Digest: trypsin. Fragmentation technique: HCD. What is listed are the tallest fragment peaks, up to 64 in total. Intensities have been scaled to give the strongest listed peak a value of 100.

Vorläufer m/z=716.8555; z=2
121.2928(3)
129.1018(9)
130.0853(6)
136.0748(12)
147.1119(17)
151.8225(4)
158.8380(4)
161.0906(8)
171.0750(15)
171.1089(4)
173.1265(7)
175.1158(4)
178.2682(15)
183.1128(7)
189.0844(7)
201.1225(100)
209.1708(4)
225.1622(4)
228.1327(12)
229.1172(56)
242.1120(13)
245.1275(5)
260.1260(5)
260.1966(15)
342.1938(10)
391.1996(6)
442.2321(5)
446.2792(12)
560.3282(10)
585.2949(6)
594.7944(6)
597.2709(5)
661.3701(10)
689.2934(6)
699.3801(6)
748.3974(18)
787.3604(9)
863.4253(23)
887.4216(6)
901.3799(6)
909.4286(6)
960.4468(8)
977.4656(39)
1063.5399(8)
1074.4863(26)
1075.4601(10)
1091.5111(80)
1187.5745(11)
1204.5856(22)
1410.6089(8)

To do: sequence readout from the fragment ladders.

Converting the precursor at m/z 716.8555 (2+) to neutral mass gives 1431.696 Da.

From a start of water plus a proton (19.018), the y ions read from the C-terminal end:
y1 147.1119: +128.0941 = K
y2 260.1966: +113.0847 = L/I
y3 446.2792: +186.0826 = W
y4 560.3282: +114.0490 = N
y5 661.3701: +101.0419 = T
y6 748.3974: +87.0273 = S
y7 863.4253: +115.0279 = D
y8 977.4656: +114.0403 = N
y9 1091.5111: +114.0455 = N
y10 1204.5856: +113.0745 = L/I
Subtract the last y ion from the whole peptide (MH+): 228.12 = maybe D + L/I, or E + V; order not shown

From these steps alone: <228.12>LNNDSTNWLK. L stands for leucine or isoleucine, which have the same mass.

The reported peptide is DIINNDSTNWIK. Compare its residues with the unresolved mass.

228.12 = DI (calculated 228.111)
Peptide mass: 1431.699 Da (calculated).

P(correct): 0.99
Fragment matches:
y1-H2O 129.10
y1-NH3 130.09
y1 147.11
a2 201.12
IN internal 228.13
b2 229.12
y2 260.20
y3 446.28
y4 560.33
y5 661.37
y6 748.40
y7 863.43
y8-NH3 960.45
y8 977.47
y9-NH3 1074.49
y9 1091.51
y10-NH3 1187.57
y10 1204.59